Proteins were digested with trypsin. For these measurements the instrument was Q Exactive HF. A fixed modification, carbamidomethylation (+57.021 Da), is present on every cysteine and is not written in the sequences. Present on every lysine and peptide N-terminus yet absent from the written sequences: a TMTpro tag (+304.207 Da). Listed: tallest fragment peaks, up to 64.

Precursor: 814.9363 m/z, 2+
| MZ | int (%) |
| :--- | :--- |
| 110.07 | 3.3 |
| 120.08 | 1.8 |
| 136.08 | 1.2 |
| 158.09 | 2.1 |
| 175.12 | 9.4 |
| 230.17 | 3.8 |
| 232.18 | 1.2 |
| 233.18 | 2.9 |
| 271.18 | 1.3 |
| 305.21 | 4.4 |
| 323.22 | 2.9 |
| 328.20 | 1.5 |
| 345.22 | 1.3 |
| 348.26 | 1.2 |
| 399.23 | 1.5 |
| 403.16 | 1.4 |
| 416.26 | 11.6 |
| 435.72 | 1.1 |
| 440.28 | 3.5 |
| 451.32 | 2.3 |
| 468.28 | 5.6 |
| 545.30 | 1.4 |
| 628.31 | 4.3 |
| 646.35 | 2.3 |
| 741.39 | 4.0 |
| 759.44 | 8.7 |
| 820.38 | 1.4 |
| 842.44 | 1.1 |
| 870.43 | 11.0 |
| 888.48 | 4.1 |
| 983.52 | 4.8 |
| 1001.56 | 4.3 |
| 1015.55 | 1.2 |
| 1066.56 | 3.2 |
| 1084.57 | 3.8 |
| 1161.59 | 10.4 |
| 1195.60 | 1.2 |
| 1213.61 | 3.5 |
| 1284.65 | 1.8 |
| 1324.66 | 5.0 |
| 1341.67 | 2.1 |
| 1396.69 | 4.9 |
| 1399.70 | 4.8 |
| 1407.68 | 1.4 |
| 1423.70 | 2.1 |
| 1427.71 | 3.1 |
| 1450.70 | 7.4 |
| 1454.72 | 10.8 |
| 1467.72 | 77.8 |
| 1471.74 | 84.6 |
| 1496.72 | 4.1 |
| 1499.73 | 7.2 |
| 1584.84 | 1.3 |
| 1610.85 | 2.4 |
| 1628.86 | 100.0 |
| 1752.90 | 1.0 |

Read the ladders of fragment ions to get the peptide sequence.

The neutral mass is 1627.858 Da for the 2+ precursor at m/z 814.9363.

y-ion ladder, read starting at the C-terminus, from H2O plus a proton (19.018):
y1 175.12: +156.10 = R
y3 345.22: +170.10 = maybe A + V, or G + L/I; order not shown
y4 416.26: +71.04 = A
y5 545.30: +129.04 = E
y6 646.35: +101.05 = T
y7 759.44: +113.09 = L/I
y8 888.48: +129.04 = E
y9 1001.56: +113.08 = L/I
y10 1161.59: +160.03 = C(+57.02)
Gap between the last y ion and the whole peptide (MH+): 467.28 = Y with the terminal +304.21

b ladder from the N-terminus, baseline proton = 1.007:
b1 468.28: +467.27 = Y with the terminal +304.21
b2 628.31: +160.03 = C(+57.02)
b3 741.39: +113.08 = L/I
b4 870.43: +129.04 = E
b5 983.52: +113.09 = L/I
b6 1084.57: +101.05 = T
b7 1213.61: +129.04 = E
b8 1284.65: +71.04 = A
b9 1341.67: +57.02 = G
Between the last b ion and the whole peptide (MH+ - H2O): 269.18 = maybe L/I + R; order not shown

The complement of y 175.12 lies 113.08 from b 1341.67: L/I

Peptide: YCLELTEAGLR | calculated mass: 1627.856 Da. The mass differences alone cannot distinguish L from I.

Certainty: very high
Assigned peaks: p at 1628.86, y4 at 416.26, b4 at 870.43, y10 at 1161.59, y1 at 175.12, y7 at 759.44, b1 at 468.28, b5 at 983.52, tag ion at 305.21, y9 at 1001.56, b2 at 628.31, y8 at 888.48, b3 at 741.39, b6 at 1084.57, a1 at 440.28, b7 at 1213.61, b6-H2O at 1066.56, y6 at 646.35, y1-NH3 at 158.09, b9 at 1341.67, b8 at 1284.65, y4-NH3 at 399.23, y3-NH3 at 328.20, CLE internal at 403.16, y5 at 545.30, y3 at 345.22, y2-NH3 at 271.18, b7-H2O at 1195.60, immonium Y at 136.08, a4 at 842.44